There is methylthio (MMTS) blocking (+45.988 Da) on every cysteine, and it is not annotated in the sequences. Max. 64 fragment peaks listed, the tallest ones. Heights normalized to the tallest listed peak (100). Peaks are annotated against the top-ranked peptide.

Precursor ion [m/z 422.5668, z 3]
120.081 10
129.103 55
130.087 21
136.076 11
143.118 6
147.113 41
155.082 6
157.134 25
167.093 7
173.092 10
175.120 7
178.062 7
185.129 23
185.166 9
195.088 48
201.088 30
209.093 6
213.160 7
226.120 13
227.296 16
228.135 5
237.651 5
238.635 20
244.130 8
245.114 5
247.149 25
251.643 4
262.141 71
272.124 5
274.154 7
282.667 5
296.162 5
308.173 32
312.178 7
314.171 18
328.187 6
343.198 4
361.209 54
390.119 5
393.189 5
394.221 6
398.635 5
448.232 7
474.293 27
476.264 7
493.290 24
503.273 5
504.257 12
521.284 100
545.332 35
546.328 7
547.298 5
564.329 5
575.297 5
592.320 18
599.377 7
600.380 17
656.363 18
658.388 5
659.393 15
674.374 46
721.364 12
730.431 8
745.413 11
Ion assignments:
147.113  y1
262.141  y2
361.209  y3
474.293  y4
237.651  y4²⁺
545.332  y5
674.374  y6
745.413  y7
195.088  b2
308.173  b3
521.284  b5
592.320  b6
721.364  b7
129.103  y1-H2O
130.087  y1-NH3
244.130  y2-H2O
245.114  y2-NH3
343.198  y3-H2O
656.363  y6-H2O
503.273  b5-H2O
504.257  b5-NH3
575.297  b6-NH3
167.093  a2
493.290  a5
564.329  a6
157.134  internal AL-CO
173.092  internal AE-CO
185.129  internal AL
185.166  internal LV-CO
201.088  internal AE
213.160  internal LV
228.135  internal LN
272.124  internal AEA
296.162  internal EAL-H2O
314.171  internal EAL
328.187  internal LVD
Matches: {"GHLNVAEALVDK": "99%"}
Mass error: +0.8 ppm; Explained intensity: 77%; Backbone bonds with an ion: 9 of 11; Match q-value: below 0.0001; Order not shown by the fragments: G1-H2, N4-V5

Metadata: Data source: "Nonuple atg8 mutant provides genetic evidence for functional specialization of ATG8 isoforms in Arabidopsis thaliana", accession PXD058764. Organism: Arabidopsis thaliana. Conditions of this sample: strain: Col-0; material: seedlings, 7-day-old; extract: streptavidin pull-down of biotinylated proteins, on-bead trypsin digest. Proteins were digested with trypsin. Mass spectrometer Orbitrap Exploris 480, fragmentation HCD.